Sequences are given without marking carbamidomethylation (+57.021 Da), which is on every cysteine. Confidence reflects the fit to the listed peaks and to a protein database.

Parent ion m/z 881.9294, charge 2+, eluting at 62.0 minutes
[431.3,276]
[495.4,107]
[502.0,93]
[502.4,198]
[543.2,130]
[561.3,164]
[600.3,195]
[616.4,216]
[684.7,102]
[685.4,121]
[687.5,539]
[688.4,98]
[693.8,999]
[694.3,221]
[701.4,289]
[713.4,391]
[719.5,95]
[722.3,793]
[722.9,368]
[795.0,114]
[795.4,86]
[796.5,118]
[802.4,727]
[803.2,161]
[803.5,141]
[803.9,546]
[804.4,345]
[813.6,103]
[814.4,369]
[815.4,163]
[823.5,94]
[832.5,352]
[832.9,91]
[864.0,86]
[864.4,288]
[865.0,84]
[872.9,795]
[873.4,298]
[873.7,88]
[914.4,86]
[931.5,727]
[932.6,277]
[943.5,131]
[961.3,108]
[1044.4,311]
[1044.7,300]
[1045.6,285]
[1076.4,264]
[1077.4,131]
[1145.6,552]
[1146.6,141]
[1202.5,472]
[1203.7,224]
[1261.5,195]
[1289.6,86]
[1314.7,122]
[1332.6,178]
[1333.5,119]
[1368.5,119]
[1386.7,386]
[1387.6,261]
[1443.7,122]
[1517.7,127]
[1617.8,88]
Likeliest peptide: VGYGPSGTLEDANAGQVK
Probability: 99%
PTMs: none
Monoisotopic mass: 1761.8533 Da
Intensity explained: 72%
Bond coverage: 14 of 17
Organism: Prymnesium parvum
Precursor neutral mass: 1761.844 Da
Matched peaks: {"431.3": "y4", "502.4": "y5", "616.4": "y6", "687.5": "y7", "802.4": "y8", "931.5": "y9", "1044.4": "y10", "1145.6": "y11", "1202.5": "y12", "1289.6": "y13", "1386.7": "y14", "693.8": "y14++", "1443.7": "y15", "722.3": "y15++", "803.9": "y16++", "561.3": "b6", "719.5": "b8", "832.5": "b9", "1076.4": "b11", "1261.5": "b13", "1332.6": "b14", "1517.7": "b16", "543.2": "b6-H2O", "600.3": "b7-H2O", "701.4": "b8-H2O", "814.4": "b9-H2O", "943.5": "b10-H2O", "1314.7": "b14-H2O", "872.9": "p-H2O++", "688.4": "y7 isotope", "815.4": "b9-H2O isotope", "932.6": "y9 isotope", "1077.4": "b11 isotope", "1146.6": "y11 isotope", "1203.7": "y12 isotope", "1333.5": "b14 isotope", "1387.6": "y14 isotope"}

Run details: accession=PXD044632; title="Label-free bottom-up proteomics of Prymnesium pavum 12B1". The sample originates from Prymnesium parvum. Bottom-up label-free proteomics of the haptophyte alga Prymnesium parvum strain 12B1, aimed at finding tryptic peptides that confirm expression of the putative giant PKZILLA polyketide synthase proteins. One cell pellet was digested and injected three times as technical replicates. The sample: strain: 12B1; material: lyophilized cell pellet; extract: tryptic peptides (urea/SDS lysate). The digest was prepared with trypsin. Spectra were recorded on Orbitrap Fusion using CID fragmentation. Fragment m/z values are accurate only to about 0.5.